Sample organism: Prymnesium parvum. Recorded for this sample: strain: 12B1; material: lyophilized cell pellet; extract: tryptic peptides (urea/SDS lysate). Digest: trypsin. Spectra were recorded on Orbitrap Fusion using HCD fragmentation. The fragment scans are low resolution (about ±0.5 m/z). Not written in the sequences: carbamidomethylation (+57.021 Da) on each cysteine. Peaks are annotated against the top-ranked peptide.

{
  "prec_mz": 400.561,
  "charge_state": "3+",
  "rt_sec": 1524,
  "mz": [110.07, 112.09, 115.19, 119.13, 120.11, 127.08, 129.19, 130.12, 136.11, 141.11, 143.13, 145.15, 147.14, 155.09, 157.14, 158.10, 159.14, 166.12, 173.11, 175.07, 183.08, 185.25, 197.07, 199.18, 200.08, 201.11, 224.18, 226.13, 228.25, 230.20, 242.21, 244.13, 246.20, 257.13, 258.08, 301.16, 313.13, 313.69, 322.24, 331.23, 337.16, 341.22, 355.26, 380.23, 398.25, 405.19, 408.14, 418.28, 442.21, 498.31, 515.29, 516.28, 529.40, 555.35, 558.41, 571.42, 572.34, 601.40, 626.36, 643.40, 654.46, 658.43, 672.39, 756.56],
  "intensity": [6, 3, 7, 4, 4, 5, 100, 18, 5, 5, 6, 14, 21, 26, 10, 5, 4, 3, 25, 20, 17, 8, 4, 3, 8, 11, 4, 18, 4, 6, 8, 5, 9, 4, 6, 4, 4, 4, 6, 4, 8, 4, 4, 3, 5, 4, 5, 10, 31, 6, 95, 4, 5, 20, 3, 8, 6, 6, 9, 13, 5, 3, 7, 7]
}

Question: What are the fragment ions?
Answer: 175.07 y1 +R, 331.23 y3 +GV, 418.28 y4 +S, 515.29 y5 +P, 643.40 y6 +K, 322.24 y6^2, 756.56 y7 +L, 201.11 b2 +EA, 157.14 y1-H2O, 498.31 y5-NH3, 626.36 y6-NH3, 183.08 b2-H2O, 173.11 a2, 244.13 a3, 516.28 y5 iso1

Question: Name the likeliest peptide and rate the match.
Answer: EAATALKPSGVR
Match confidence: secure, 99%
Next best: nothing close

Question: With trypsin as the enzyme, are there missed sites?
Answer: No missed sites.

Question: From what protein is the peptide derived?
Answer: Thioredoxin domain-containing protein (AB1Y20_003538, A0AB34J512), residues 199 to 210.